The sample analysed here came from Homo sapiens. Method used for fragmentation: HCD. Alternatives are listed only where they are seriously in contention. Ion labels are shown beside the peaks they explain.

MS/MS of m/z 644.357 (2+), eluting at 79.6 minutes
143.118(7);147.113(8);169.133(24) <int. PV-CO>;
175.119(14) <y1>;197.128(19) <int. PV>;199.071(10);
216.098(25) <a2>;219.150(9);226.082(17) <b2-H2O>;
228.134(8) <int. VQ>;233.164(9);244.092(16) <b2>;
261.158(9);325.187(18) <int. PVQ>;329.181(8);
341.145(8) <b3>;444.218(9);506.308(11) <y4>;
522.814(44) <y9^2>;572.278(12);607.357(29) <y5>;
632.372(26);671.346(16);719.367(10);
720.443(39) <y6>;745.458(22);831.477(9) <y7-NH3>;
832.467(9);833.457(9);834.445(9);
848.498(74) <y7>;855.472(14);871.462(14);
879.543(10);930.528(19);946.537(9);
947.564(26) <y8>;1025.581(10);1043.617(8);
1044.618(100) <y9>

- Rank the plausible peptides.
  NEPVQLTFALR
Est. probability: 99%

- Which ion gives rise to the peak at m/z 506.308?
  That's y4 at m/z 506.308, in other words the last 4 residues (FALR), charge 1+.

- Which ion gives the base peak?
  m/z 1044.618 corresponds to y9, i.e. the last 9 residues (PVQLTFALR), charge 1+.